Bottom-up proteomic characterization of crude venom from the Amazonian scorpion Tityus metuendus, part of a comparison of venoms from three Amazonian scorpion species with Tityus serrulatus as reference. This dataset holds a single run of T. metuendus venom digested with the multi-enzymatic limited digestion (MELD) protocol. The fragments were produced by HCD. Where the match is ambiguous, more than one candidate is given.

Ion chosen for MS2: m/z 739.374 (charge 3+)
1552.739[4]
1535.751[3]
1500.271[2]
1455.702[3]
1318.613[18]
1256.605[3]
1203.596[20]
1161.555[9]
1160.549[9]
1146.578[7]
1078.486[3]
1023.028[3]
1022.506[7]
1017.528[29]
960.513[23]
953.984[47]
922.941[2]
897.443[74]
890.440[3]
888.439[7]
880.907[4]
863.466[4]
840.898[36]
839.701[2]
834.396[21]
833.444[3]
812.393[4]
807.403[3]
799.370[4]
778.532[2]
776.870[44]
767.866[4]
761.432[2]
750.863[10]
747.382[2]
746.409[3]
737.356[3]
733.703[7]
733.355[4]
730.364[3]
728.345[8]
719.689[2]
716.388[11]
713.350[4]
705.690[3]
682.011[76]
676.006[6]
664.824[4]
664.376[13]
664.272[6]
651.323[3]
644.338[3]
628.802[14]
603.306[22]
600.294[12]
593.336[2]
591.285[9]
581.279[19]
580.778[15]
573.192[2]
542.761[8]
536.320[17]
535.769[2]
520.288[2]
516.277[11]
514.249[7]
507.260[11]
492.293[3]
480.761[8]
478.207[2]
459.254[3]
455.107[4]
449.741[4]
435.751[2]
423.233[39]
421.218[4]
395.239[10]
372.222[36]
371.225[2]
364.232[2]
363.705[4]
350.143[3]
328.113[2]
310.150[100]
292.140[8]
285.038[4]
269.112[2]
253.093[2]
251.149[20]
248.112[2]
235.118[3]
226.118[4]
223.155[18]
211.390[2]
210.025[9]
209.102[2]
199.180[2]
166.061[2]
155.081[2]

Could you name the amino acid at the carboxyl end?
K = lysine.

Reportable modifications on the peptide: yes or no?
No, none to report.

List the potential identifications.
TAHLIGAPHDGEGPFLSGSPGAK (confidence 0.99)

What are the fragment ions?
* 155.081 = b2-H2O
* 209.102 = internal-AH
* 223.155 = internal-HL-CO
* 226.118 = internal-GAP
* 235.118 = internal-PH
* 251.149 = internal-HL
* 253.093 = internal-HD
* 292.140 = b3-H2O
* 310.150 = b3
* 350.143 = internal-PHD
* 364.232 = internal-HLI
* 372.222 = y4
* 395.239 = a4
* 423.233 = b4
* 449.741 = b9++
* 459.254 = y5
* 480.761 = y10++
* 507.260 = b10++
* 516.277 = y6
* 535.769 = b11++
* 536.320 = b5
* 591.285 = b12-H2O++
* 593.336 = b6
* 600.294 = b12++
* 603.306 = y7
* 628.802 = b13++
* 664.376 = b7
* 682.011 = y21+++
* 705.690 = y22+++
* 716.388 = y8
* 728.345 = y15++
* 733.703 = precursor-NH3+++
* 750.863 = b15++
* 761.432 = b8
* 767.866 = y16-H2O++
* 776.870 = y16++
* 807.403 = b16++
* 812.393 = y17++
* 840.898 = y18++
* 863.466 = y9
* 888.439 = y19-H2O++
* 897.443 = y19++
* 922.941 = b19++
* 953.984 = y20++
* 960.513 = y10
* 1017.528 = y11
* 1022.506 = y21++
* 1146.578 = y12
* 1203.596 = y13
* 1256.605 = b13
* 1318.613 = y14
* 1455.702 = y15
* 1552.739 = y16